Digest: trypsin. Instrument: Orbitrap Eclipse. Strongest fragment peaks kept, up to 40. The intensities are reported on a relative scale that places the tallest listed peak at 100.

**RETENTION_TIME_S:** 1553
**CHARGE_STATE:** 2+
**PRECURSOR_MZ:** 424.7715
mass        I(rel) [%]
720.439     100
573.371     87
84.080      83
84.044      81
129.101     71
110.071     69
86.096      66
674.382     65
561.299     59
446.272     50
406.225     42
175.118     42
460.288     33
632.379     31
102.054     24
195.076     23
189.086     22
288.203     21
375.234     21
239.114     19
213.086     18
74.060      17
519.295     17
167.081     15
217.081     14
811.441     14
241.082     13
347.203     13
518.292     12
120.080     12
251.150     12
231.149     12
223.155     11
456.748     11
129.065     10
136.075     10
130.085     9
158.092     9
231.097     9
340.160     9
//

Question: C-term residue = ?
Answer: Arginine, written R.

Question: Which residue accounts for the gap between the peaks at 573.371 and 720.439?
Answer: With a residue mass of 147.068, phenylalanine (F) matches the gap of 147.068.

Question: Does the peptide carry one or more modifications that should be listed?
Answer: Negative.

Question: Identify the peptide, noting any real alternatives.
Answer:
1. KFLLTAR: 0.99

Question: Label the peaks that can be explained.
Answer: 74.06 Imm-T | 84.08 Imm-K-NH3 | 86.10 Imm-L/I | 120.08 Imm-F | 158.09 y1-NH3+ | 175.12 y1+ | 347.20 y3+ | 460.29 y4+ | 573.37 y5+ | 720.44 y6+
Likely co-fragmented peptide: EETTHLDASLR (3+), giving 288.20 y2+ | 375.23 y3+ | 446.27 y4+ | 561.30 y5+ | 674.38 y6+ | 811.44 y7+